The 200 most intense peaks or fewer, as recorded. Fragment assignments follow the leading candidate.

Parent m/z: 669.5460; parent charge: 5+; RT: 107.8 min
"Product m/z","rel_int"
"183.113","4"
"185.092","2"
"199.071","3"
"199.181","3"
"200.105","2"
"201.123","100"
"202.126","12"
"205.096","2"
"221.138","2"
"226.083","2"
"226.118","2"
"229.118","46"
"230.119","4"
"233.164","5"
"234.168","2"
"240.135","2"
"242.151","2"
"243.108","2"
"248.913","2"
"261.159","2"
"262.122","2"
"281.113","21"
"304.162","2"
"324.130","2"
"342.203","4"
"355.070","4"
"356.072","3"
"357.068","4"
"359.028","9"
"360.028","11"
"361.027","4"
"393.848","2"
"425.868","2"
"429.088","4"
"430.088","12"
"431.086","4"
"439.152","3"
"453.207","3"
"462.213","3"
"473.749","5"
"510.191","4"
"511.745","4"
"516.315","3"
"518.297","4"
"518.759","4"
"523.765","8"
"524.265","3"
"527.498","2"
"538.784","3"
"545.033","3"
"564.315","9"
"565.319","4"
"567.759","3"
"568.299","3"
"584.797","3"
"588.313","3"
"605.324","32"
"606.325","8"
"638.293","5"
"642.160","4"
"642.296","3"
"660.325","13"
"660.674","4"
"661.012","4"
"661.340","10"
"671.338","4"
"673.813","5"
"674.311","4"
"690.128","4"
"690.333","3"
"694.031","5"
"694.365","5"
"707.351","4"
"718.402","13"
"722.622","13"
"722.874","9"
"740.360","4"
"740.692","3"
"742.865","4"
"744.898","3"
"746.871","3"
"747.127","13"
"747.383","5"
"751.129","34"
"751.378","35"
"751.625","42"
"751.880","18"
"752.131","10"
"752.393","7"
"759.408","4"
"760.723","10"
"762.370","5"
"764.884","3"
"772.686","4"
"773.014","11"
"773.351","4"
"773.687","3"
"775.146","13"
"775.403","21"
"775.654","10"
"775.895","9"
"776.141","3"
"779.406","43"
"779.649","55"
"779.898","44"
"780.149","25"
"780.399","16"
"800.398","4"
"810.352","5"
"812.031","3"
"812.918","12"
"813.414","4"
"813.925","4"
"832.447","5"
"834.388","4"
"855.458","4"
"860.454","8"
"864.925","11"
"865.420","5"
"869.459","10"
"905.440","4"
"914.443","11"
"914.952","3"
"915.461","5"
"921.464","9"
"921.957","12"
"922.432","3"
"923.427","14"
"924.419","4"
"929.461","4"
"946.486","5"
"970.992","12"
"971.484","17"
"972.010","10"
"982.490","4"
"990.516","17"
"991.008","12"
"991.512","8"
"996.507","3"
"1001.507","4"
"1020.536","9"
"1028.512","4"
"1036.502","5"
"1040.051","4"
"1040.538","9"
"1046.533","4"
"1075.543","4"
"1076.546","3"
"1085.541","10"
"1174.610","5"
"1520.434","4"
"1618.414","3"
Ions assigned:
  201.123 a2
  202.126 a2 13C
  229.118 b2
  230.119 b2 13C
  324.130 internal EGH
  342.203 b3
  473.749 y8^2+
  518.297 y4
  567.759 b11-NH3^2+
  605.324 y5
  606.325 y5 13C
  660.674 y17^3+
  661.012 y17^3+ 13C
  718.402 y6
  812.918 y14^2+
  813.414 y14^2+ 13C
  832.447 y7
  860.454 y15-H2O^2+
  869.459 y15^2+
  922.432 b9
  923.427 b9 13C
  929.461 y8-NH3
  946.486 y8
  990.516 y17^2+
  1040.051 y18^2+
  1075.543 y9
  1076.546 y9 13C
  1174.610 y10
Top candidate: DLIDEGHAATQLVNQLHDVVVENNLSDKQK selected as M+1
Reliability: very likely
Mods: none; Calculated mass: 3341.6852 Da; Source protein: Replication factor C subunit 4 (RFC4, P35249); Species: Homo sapiens; Precursor neutral mass: 3342.694 Da (M+1 peak)

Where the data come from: Species: Homo sapiens. Recorded for this sample: strain: HCT116; material: cultured cells; health: colorectal cancer; extract: HAMMOC TiO2 phosphopeptide enrichment; method: single-shot label-free LC-MS/MS, Q Exactive; peptide input: 500 µg. Digestion: trypsin. Peptides were fragmented with HCD.